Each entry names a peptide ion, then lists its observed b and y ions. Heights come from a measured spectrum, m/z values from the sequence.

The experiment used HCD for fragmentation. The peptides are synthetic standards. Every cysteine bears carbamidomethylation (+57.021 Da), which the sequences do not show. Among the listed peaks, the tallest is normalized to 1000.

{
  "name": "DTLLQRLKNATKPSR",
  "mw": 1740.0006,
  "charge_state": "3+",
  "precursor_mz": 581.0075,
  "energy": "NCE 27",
  "peak_list": [[175.119, 240, "y1"], [217.082, 292, "b2"], [330.166, 130, "b3"], [359.204, 341, "y3"], [387.217, 240, "y7^2"], [443.250, 61, "b4"], [451.264, 81, "y8^2"], [487.299, 126, "y4"], [541.819, 165, "b9^2"], [571.309, 72, "b5"], [577.338, 113, "b10^2"], [585.857, 212, "y10^2"], [588.346, 314, "y5"], [649.886, 569, "y11^2"], [659.383, 249, "y6"], [691.909, 268, "b12^2"], [706.428, 1000, "y12^2"], [762.970, 589, "y13^2"], [773.426, 326, "y7"], [840.494, 135, "b7"], [968.589, 69, "b8"]]
}

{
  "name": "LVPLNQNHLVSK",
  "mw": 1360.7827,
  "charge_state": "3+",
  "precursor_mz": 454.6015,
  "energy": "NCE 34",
  "peak_list": [[147.113, 282, "y1"], [213.160, 547, "b2"], [234.145, 1000, "y2"], [292.182, 37, "y5^2"], [333.213, 404, "y3"], [349.203, 13, "y6^2"], [413.233, 43, "y7^2"], [446.297, 232, "y4"], [458.754, 112, "b8^2"], [470.254, 512, "y8^2"], [526.796, 407, "y9^2"], [575.322, 684, "y10^2"], [583.356, 173, "y5"], [624.857, 10, "y11^2"], [697.399, 207, "y6"], [825.458, 126, "y7"], [916.500, 164, "b8"], [939.501, 473, "y8"], [1052.585, 150, "y9"]]
}

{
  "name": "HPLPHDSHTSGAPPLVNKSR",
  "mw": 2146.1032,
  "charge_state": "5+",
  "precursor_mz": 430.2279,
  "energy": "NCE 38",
  "peak_list": [[175.119, 691, "y1"], [235.119, 449, "b2"], [262.151, 235, "y2"], [291.661, 113, "b5^2"], [341.498, 57, "b9^3"], [348.203, 169, "b3"], [370.509, 69, "b10^3"], [389.516, 430, "b11^3"], [390.246, 278, "y3"], [407.251, 315, "y7^2"], [413.195, 407, "b12^3"], [445.256, 81, "b4"], [455.777, 404, "y8^2"], [461.220, 178, "b8^2"], [504.289, 1000, "y4"], [511.744, 87, "b9^2"], [583.771, 399, "b11^2"], [603.357, 627, "y5"], [619.289, 415, "b12^2"], [716.441, 235, "y6"], [813.494, 416, "y7"], [910.547, 109, "y8"]]
}

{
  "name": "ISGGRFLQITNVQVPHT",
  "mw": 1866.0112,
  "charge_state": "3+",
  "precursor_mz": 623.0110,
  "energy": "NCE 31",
  "peak_list": [[120.066, 65, "y1"], [129.066, 10, "y2^2"], [201.123, 215, "b2"], [257.124, 154, "y2"], [258.145, 39, "b3"], [315.166, 45, "b4"], [340.690, 17, "y6^2"], [354.177, 1000, "y3"], [366.214, 12, "b7^2"], [397.711, 5, "y7^2"], [430.243, 177, "b8^2"], [448.235, 13, "y8^2"], [453.246, 126, "y4"], [471.267, 17, "b5"], [486.785, 32, "b9^2"], [537.309, 73, "b10^2"], [581.304, 123, "y5"], [594.330, 32, "b11^2"], [618.336, 31, "b6"], [643.864, 32, "b12^2"], [680.373, 87, "y6"], [698.883, 10, "y12^2"], [731.420, 98, "b7"], [794.416, 136, "y7"], [833.955, 98, "y15^2"], [859.478, 277, "b8"], [877.471, 166, "y16^2"], [895.463, 105, "y8"], [972.562, 67, "b9"], [1008.547, 30, "y9"], [1073.610, 22, "b10"], [1187.653, 20, "b11"], [1286.722, 13, "b12"]]
}

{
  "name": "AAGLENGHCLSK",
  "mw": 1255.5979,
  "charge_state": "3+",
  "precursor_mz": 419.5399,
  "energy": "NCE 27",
  "peak_list": [[143.081, 598, "b2"], [147.113, 108, "y1"], [200.103, 98, "b3"], [234.145, 158, "y2"], [313.187, 42, "b4"], [322.663, 10, "y5^2"], [347.229, 51, "y3"], [351.174, 23, "y6^2"], [408.195, 128, "y7^2"], [455.695, 25, "b9^2"], [472.716, 248, "y8^2"], [507.260, 143, "y4"], [529.258, 174, "y9^2"], [557.769, 1000, "y10^2"], [593.288, 355, "y11^2"], [644.318, 86, "y5"], [701.340, 194, "y6"], [815.383, 302, "y7"], [944.425, 234, "y8"]]
}

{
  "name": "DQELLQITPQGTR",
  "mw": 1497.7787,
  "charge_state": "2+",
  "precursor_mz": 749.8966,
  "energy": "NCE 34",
  "peak_list": [[175.119, 191, "y1"], [244.093, 734, "b2"], [276.167, 19, "y2"], [333.188, 67, "y3"], [373.135, 1000, "b3"], [461.247, 22, "y4"], [486.219, 380, "b4"], [558.299, 651, "y5"], [599.304, 113, "b5"], [628.354, 9, "y11^2"], [659.347, 672, "y6"], [692.383, 13, "y12^2"], [727.362, 37, "b6"], [772.431, 557, "y7"], [840.446, 35, "b7"], [900.490, 695, "y8"], [941.494, 11, "b8"], [1013.574, 486, "y9"], [1126.658, 145, "y10"], [1255.700, 83, "y11"]]
}

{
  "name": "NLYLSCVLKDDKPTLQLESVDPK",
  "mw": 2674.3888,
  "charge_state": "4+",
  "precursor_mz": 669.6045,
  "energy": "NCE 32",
  "peak_list": [[147.113, 76, "y1"], [228.134, 156, "b2"], [244.166, 1000, "y2"], [359.193, 12, "y3"], [391.198, 85, "b3"], [504.282, 9, "b4"], [545.293, 30, "y5"], [546.299, 12, "b9^2"], [613.835, 41, "y11^2"], [642.358, 9, "y17^3"], [674.336, 39, "y6"], [724.712, 40, "y19^3"], [725.374, 30, "b12^2"], [735.396, 26, "y13^2"], [762.407, 53, "y20^3"], [787.420, 51, "y7"], [792.909, 9, "y14^2"], [811.417, 17, "b21^3"], [816.761, 86, "y21^3"], [854.456, 12, "y22^3"], [856.957, 13, "y15^2"], [913.499, 25, "y16^2"], [915.478, 32, "y8"], [1028.562, 20, "y9"], [1086.564, 26, "y19^2"], [1129.610, 9, "y10"], [1224.638, 9, "y21^2"], [1226.663, 38, "y11"]]
}

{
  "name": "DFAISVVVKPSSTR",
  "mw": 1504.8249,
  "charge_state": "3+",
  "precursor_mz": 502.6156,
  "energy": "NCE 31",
  "peak_list": [[175.119, 134, "y1"], [263.103, 720, "b2"], [274.145, 41, "y5^2"], [334.140, 391, "b3"], [338.193, 112, "y6^2"], [363.199, 17, "y3"], [387.727, 62, "y7^2"], [437.261, 241, "y8^2"], [447.224, 19, "b4"], [450.231, 38, "y4"], [486.795, 201, "y9^2"], [530.311, 855, "y10^2"], [547.283, 1000, "y5"], [586.854, 437, "y11^2"], [622.372, 789, "y12^2"], [675.378, 442, "y6"], [774.447, 566, "y7"], [873.515, 570, "y8"], [972.584, 51, "y9"], [1059.616, 120, "y10"]]
}

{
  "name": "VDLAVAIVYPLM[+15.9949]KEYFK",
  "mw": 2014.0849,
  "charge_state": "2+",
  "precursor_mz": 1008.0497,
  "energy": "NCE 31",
  "peak_list": [[147.113, 31, "y1"], [215.103, 79, "b2"], [294.181, 127, "y2"], [328.187, 562, "b3"], [399.224, 1000, "b4"], [457.245, 93, "y3"], [498.292, 366, "b5"], [569.329, 621, "b6"], [586.287, 94, "y4"], [617.812, 32, "y9^2"], [682.413, 343, "b7"], [714.382, 190, "y5"], [759.407, 39, "y12^2"], [781.482, 61, "b8"], [844.460, 37, "y14^2"], [901.002, 41, "y15^2"], [1071.554, 752, "y8"], [1234.618, 590, "y9"], [1333.686, 480, "y10"], [1446.770, 206, "y11"], [1517.807, 277, "y12"], [1616.876, 26, "y13"]]
}

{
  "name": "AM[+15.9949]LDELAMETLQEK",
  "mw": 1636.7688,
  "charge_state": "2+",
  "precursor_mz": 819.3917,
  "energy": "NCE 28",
  "peak_list": [[147.113, 79, "y1"], [219.080, 896, "b2"], [276.155, 103, "y2"], [332.164, 180, "b3"], [404.214, 163, "y3"], [447.191, 204, "b4"], [517.298, 161, "y4"], [576.233, 191, "b5"], [618.346, 259, "y5"], [689.317, 153, "b6"], [747.388, 309, "y6"], [760.355, 115, "b7"], [878.429, 583, "y7"], [891.395, 40, "b8"], [949.466, 1000, "y8"], [1020.438, 36, "b9"], [1062.550, 458, "y9"], [1191.593, 274, "y10"], [1306.620, 489, "y11"], [1419.704, 569, "y12"]]
}